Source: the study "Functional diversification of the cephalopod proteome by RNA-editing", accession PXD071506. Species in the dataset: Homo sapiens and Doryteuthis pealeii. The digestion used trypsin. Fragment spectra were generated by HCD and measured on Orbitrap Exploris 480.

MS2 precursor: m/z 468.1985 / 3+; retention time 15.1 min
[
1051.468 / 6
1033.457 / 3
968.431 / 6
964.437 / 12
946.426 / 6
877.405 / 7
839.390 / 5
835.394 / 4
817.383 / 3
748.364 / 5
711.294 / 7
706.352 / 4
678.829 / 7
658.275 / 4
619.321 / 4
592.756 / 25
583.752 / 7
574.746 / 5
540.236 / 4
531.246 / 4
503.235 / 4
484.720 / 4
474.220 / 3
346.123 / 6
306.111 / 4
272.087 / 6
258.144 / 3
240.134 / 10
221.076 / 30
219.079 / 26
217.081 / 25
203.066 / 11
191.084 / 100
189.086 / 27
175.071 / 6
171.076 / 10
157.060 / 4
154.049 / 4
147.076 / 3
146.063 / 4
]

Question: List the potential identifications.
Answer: SMSEEKKSMGSSD
Match probability: 0.99

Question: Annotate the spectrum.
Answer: 147.076 (internal SS-CO), 157.060 (internal SS-H2O), 175.071 (internal SS), 189.086 (internal SE-CO), 191.084 (a2), 203.066 (y2-H2O), 217.081 (internal SE), 219.079 (b2), 221.076 (y2), 240.134 (internal EK-H2O), 258.144 (internal EK), 306.111 (b3), 346.123 (internal SEE), 474.220 (internal SEEK), 484.720 (y9 2+), 540.236 (y10-H2O 2+), 583.752 (y11-H2O 2+), 592.756 (y11 2+), 658.275 (y12 2+), 711.294 (y7), 839.390 (y8), 968.431 (y9)

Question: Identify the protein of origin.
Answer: 60 kDa neurofilament protein (Q01240, Doryteuthis pealeii), residues 499 to 511; number of other genes with the same peptide: 1.